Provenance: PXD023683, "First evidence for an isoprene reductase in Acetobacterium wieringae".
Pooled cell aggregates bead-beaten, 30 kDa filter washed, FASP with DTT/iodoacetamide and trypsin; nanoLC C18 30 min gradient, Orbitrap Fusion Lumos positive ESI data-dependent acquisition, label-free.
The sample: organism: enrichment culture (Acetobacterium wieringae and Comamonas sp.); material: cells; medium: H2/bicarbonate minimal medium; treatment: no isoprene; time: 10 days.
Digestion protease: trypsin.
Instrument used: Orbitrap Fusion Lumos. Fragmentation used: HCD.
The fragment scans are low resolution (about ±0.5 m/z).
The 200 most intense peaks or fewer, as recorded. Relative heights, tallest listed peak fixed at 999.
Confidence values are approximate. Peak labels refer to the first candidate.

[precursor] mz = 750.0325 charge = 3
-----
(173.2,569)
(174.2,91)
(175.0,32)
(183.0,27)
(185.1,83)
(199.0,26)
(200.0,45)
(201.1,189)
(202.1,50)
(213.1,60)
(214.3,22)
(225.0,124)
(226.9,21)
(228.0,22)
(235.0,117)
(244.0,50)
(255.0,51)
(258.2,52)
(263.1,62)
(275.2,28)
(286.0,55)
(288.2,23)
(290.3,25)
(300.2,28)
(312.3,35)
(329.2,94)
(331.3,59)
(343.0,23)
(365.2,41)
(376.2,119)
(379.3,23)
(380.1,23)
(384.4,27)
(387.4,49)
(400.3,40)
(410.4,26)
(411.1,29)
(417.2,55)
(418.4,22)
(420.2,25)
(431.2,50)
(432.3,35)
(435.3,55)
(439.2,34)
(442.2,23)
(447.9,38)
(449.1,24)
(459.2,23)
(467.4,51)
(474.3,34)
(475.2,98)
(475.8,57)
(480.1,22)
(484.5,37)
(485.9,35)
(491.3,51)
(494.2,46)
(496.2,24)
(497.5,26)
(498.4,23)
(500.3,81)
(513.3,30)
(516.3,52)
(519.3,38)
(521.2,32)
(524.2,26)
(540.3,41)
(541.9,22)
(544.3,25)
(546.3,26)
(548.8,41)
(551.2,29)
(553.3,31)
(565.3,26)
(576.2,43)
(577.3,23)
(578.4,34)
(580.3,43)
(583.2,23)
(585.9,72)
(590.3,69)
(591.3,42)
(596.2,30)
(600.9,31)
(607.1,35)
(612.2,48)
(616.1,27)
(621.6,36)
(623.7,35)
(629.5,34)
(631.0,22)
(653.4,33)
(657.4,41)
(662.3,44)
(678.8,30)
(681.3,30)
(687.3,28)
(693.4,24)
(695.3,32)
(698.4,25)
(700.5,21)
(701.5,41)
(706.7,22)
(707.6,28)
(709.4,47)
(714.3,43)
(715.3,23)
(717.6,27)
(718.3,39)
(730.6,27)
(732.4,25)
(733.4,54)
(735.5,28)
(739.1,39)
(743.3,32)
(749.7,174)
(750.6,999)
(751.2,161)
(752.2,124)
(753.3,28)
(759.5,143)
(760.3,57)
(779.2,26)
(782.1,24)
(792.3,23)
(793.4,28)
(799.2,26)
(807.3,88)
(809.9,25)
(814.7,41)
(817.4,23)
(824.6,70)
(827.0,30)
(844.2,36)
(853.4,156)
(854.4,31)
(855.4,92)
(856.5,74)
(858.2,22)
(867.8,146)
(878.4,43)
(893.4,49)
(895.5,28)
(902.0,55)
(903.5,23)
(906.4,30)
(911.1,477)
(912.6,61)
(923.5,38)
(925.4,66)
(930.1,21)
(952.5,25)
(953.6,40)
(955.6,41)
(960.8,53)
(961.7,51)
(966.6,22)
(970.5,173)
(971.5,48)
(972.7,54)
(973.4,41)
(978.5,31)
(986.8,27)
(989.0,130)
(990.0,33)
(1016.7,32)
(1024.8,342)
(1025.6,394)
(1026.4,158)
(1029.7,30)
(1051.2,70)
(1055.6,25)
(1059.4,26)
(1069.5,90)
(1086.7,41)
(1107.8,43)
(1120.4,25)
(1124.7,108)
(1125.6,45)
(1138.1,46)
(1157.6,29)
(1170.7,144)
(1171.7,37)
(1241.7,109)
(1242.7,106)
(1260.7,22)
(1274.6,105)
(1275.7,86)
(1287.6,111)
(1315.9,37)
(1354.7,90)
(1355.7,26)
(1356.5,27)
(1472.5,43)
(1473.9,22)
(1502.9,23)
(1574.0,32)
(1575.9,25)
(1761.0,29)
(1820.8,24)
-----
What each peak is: 475.2 [y4] | 855.4 [y7] | 970.5 [y8] | 1069.5 [y9] | 1170.7 [y10] | 585.9 [y10++] | 1241.7 [y11] | 1354.7 [y12] | 759.5 [y13++] | 867.8 [y15++] | 1820.8 [y16] | 911.1 [y16++] | 960.8 [y17++] | 989.0 [y18++] | 1024.8 [y19++] | 201.1 [b2] | 329.2 [b4] | 952.5 [y8-H2O] | 902.0 [y16-H2O++] | 173.2 [a2] | 971.5 [y8 iso1] | 1171.7 [y10 iso1] | 1242.7 [y11 iso1] | 1355.7 [y12 iso1]
Peptide matches:
  TVAGVSSEYLATVDHQDGKDR	99%
Mods: none
Molecular formula: C94H150N28O36
Theoretical neutral mass: 2247.0768 Da
Error: -0.5 ppm
Intensity explained: 27%
Bonds covered: 13 of 20
Order taken from the database: T1-V2, S7-E8, H15-D17, G18-R21